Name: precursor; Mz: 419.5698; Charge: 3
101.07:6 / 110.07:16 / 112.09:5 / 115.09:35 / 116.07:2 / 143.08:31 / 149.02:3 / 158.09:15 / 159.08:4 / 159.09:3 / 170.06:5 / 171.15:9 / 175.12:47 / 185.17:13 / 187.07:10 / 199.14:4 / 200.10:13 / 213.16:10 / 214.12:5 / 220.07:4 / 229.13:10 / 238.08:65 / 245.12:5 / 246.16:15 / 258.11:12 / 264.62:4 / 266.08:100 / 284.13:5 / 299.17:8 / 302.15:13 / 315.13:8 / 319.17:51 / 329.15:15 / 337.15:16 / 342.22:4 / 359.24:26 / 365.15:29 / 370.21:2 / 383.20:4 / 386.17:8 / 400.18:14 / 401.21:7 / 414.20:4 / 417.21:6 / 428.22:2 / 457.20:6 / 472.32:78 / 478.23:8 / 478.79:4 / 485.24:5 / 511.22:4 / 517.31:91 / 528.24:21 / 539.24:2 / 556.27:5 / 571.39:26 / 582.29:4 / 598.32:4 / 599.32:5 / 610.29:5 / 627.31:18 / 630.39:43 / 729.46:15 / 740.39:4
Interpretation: AAADAQVLVVGSR
Match probability: 0.99
Matched intensity: 54% | Source protein: Stress-inducible protein putative adenine nucleotide-binding domain (FRAAL4243, Q0RHY8) | Protein positions: 259-271 | Taxon: Frankia alni
Fragment matches:
y1+ 175.12
y3+ 319.17
y5+ 517.31
y6+ 630.39
y7+ 729.46
b2+ 143.08
b3+ 214.12
b4+ 329.15
b5+ 400.18
b6+ 528.24
b7+ 627.31
b8+ 740.39
y1-NH3+ 158.09
y2-NH3+ 245.12
y3-NH3+ 302.15
y4-NH3+ 401.21
b6-NH3+ 511.22
b7-NH3+ 610.29
a2+ 115.09
int. AD-CO 159.08
int. VV-CO 171.15
int. VL-CO 185.17
int. AD 187.07
int. VV 199.14
int. AQ 200.10
int. VL 213.16
int. AAD 258.11
int. AQV 299.17
int. DAQ 315.13
int. ADAQ 386.17
int. DAQV 414.20
imm. Q 101.07
imm. R-NH3 112.09

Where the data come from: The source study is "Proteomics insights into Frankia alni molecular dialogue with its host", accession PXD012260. This sample is of Frankia alni ACN14a origin. Protease used: trypsin. Analysis was carried out on Q Exactive.